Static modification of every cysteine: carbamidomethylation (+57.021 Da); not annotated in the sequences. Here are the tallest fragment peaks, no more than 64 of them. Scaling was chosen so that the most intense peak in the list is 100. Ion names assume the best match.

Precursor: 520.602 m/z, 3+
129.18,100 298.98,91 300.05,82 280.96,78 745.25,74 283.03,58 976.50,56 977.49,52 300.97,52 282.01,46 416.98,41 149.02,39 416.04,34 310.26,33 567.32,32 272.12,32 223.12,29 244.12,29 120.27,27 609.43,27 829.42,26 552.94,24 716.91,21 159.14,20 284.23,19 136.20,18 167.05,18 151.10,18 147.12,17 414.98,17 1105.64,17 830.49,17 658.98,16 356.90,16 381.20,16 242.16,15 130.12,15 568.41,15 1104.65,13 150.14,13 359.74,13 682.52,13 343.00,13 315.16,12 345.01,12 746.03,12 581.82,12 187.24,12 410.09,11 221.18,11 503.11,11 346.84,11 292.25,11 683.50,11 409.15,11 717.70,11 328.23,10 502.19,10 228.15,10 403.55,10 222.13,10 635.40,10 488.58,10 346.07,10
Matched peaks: 147.12 y1, 310.26 y2, 381.20 y3, 567.32 y4, 829.42 y6, 976.50 y7, 1104.65 y8, 552.94 y8²⁺, 609.43 y9²⁺, 658.98 y10²⁺, 745.25 y12²⁺, 244.12 b3, 292.25 y2-H2O, 315.16 a4, 129.18 b2 or y1-H2O, 136.20 immonium Y, 159.14 immonium W, 568.41 y4+i, 830.49 y6+i
Assignment: AGDVLKFFDWAYK
Reliability: 99%
Mods: none
Molecular formula: C77H106N16O19
Explained intensity: 34%
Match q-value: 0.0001
Neutral mass: 1558.784 Da
Residues the ladder does not order: G2-D3, F8-D9

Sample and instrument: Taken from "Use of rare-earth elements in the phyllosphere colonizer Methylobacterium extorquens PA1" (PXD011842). This sample is of Methylorubrum extorquens PA1 origin. Sample conditions: strain: PA1; material: bacterial cells; setting: in planta (Arabidopsis thaliana phyllosphere). Digestion: trypsin. Mass spectrometer Orbitrap Fusion, fragmentation HCD. Low-resolution MS/MS; allow 0.5 m/z on fragment masses.